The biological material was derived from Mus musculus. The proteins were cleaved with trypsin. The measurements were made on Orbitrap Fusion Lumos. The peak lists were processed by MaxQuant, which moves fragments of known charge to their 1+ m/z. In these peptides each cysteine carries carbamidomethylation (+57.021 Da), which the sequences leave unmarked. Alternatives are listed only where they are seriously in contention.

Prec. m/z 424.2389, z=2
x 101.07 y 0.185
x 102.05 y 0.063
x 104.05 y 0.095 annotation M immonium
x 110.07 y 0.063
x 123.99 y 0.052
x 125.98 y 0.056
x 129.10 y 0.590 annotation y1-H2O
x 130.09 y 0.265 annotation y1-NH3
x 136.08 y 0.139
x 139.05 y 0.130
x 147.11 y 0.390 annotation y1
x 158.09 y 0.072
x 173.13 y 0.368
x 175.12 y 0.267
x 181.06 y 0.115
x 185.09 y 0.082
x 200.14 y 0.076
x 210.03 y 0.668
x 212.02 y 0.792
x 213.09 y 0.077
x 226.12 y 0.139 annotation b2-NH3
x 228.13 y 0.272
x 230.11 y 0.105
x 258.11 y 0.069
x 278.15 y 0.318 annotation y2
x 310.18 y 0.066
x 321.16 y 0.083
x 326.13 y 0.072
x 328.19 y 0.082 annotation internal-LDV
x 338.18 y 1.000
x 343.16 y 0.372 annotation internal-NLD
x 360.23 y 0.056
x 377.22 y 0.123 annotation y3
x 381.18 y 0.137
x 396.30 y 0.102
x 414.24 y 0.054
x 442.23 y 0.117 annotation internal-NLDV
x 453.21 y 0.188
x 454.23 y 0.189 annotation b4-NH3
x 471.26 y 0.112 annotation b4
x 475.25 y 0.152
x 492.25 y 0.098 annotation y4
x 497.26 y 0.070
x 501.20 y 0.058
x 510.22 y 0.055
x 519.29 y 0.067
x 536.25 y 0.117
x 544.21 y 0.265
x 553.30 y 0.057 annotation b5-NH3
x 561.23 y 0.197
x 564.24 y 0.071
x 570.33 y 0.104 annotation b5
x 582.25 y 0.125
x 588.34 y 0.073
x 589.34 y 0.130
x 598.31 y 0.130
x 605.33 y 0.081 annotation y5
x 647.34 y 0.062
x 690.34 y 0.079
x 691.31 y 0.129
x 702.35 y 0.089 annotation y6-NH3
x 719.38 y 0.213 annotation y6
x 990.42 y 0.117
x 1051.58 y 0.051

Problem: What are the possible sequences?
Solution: KNLDVMK
Estimated confidence: high
Lower-ranked matches: none

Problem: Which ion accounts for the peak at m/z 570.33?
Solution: The ion b5 gives the peak at m/z 570.33; it corresponds to the first 5 residues (KNLDV), charge 1+.

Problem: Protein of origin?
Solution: Nucleolar protein 56 (Nop56, Q9D6Z1), residues 416 to 422.